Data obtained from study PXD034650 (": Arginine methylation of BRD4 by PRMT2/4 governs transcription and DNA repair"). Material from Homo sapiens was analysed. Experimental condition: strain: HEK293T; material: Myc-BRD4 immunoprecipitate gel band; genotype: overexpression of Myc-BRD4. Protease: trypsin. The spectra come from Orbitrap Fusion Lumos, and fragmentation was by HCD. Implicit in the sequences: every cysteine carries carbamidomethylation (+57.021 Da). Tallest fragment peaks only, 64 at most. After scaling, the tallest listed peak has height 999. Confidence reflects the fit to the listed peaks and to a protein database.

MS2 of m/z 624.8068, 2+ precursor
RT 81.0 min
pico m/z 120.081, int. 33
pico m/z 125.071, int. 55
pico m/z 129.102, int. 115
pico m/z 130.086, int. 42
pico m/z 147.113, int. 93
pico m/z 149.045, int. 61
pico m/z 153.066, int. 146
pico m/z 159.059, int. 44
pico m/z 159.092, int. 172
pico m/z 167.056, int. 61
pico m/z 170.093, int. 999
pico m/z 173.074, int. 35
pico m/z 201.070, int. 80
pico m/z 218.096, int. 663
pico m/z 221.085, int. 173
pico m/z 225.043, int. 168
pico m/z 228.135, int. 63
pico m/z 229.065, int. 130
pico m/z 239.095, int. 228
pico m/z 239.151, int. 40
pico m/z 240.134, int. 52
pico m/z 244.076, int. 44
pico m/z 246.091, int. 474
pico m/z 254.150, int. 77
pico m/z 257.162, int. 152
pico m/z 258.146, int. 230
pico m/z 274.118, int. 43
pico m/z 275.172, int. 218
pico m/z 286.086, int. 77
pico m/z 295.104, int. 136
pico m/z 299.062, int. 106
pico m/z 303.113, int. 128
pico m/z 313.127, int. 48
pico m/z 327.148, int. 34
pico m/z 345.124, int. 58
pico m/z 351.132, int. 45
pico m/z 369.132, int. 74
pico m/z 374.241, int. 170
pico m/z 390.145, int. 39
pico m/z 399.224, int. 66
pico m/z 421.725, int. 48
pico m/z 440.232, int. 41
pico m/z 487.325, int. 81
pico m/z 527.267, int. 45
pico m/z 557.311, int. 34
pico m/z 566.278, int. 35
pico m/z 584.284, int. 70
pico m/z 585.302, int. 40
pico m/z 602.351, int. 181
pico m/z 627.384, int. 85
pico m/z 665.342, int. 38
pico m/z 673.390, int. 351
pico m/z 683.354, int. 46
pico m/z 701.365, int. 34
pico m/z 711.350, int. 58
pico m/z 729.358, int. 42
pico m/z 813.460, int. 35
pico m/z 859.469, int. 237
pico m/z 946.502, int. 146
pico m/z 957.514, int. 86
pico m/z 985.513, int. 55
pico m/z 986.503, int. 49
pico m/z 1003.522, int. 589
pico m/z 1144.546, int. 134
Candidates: {"NMGSWAS[Formyl]LVQK": 0.90}
Mods: formylation on S7
Molecular formula: C54H85N15O17S
Explained intensity: 56%
Bonds covered: 9 of 10
Protein match: Bromodomain-containing protein 4 (BRD4, O60885)
Protein's organism: Homo sapiens
Precursor neutral mass: 1247.599 Da
Residues the ladder does not order: N1-M2
Identified fragments: 129.102 y_1-18, 130.086 y_1-17, 147.113 y_1, 159.092 Imm-W, 218.096 a_2, 228.135 int. VQ, 229.065 b_2-17, 246.091 b_2, 257.162 y_2-18, 258.146 y_2-17, 274.118 int. SW, 275.172 y_2, 286.086 b_3-17, 303.113 b_3, 374.241 y_3, 390.145 b_4, 399.224 int. AS[Formyl]LV, 421.725 y_7-17^2, 487.325 y_4, 602.351 y_5, 673.390 y_6, 859.469 y_7, 946.502 y_8, 985.513 y_9-18, 986.503 y_9-17, 1003.522 y_9